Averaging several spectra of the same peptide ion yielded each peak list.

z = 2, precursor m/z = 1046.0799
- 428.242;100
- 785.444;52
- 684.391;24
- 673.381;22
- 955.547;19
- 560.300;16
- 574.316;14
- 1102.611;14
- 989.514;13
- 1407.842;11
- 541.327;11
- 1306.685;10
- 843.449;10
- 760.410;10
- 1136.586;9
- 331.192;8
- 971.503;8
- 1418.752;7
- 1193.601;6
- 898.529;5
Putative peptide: VVVDFLSTQFGLPFLPPSK
Estimated confidence: high, 99%
Modified residues: none; Formula: C102H155N21O26; Intensity explained: 87%; Cleavages seen: 10 of 18; Order not fixed by the main ion series: V1-F5, T8-Q9, P13-F14, P17-K19
Marked peaks:
m/z 428.242: y4+
m/z 785.444: y7+
m/z 673.381: b6+
m/z 955.547: y9+
m/z 560.300: b5+
m/z 1102.611: y10+
m/z 989.514: b9+
m/z 541.327: y5+
m/z 1306.685: b12+
m/z 843.449: b8-H2O+
m/z 760.410: b7+
m/z 1136.586: b10+
m/z 331.192: y3+
m/z 971.503: b9-H2O+
m/z 1418.752: y13+
m/z 1193.601: b11+
m/z 898.529: y8+

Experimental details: The sample was obtained from Zea mays. The fragments were produced by CID.